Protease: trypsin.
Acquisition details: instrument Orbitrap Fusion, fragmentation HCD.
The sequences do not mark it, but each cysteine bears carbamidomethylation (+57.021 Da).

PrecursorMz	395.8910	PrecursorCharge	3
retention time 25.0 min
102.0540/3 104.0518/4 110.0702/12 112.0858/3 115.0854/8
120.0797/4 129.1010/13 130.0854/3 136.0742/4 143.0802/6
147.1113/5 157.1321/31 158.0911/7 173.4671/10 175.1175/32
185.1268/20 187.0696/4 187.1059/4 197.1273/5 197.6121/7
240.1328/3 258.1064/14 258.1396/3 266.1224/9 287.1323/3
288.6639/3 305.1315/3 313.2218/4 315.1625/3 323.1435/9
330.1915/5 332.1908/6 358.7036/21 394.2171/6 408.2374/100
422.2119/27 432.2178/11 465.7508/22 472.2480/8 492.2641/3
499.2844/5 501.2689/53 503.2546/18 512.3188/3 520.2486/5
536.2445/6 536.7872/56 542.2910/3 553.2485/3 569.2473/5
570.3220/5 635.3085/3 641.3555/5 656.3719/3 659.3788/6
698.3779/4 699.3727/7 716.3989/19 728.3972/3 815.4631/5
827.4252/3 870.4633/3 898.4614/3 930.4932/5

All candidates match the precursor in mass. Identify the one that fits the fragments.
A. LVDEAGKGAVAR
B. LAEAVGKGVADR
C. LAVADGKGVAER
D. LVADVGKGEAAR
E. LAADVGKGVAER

E.

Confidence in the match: 0.98
What each peak is: 102.05: Imm-E | 112.09: Imm-R-NH3 | 115.09: internal-AA-CO | 143.08: internal-AA | 157.13: a2 | 158.09: y1-NH3 | 175.12: y1 | 185.13: b2 | 187.07: internal-AD | 258.11: internal-AAD | 287.13: y2-NH3 | 330.19: y6 2+ | 358.70: y7 2+ | 408.24: y8 2+ | 465.75: y9 2+ | 492.26: y10-H2O 2+ | 501.27: y10 2+ | 536.79: y11 2+ | 659.38: y6 | 699.37: y7-NH3 | 716.40: y7 | 815.46: y8 | 930.49: y9